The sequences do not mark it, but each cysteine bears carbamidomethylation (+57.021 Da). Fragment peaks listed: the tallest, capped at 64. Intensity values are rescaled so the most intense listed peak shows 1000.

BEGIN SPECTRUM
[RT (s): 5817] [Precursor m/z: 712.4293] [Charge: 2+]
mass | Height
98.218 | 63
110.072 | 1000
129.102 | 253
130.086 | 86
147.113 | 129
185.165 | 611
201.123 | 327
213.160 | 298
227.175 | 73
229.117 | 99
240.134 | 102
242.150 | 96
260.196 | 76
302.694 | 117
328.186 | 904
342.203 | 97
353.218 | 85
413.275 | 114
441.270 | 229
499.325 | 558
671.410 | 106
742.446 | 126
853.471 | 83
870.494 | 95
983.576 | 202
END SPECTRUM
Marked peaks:
129.102: y1-18
130.086: y1-17
147.113: y1
185.165: a2
201.123: DI-28 internal
213.160: b2
227.175: IL internal
229.117: DI internal
240.134: PAA internal
242.150: LQ internal
260.196: y2
328.186: b3
342.203: DIL internal
353.218: PAAL internal
413.275: a4
441.270: b4
499.325: y5
671.410: y7
742.446: y8
853.471: y9-17
870.494: y9
Best candidate: LVDILQAATPAALK (99%)
Chemical formula: C65H114N16O19; Calculated mass: 1422.8446 Da; Mass error: -0.4 ppm; Matched intensity: 77%; Bond coverage: 9 of 13; Measured neutral mass: 1422.844 Da

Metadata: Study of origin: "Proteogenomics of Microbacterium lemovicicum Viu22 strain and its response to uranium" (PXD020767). The sample comes from Microbacterium sp. LEw-1055. Sample details: strain: Viu22. Cleavage enzyme: trypsin. Acquisition was done on Q Exactive HF.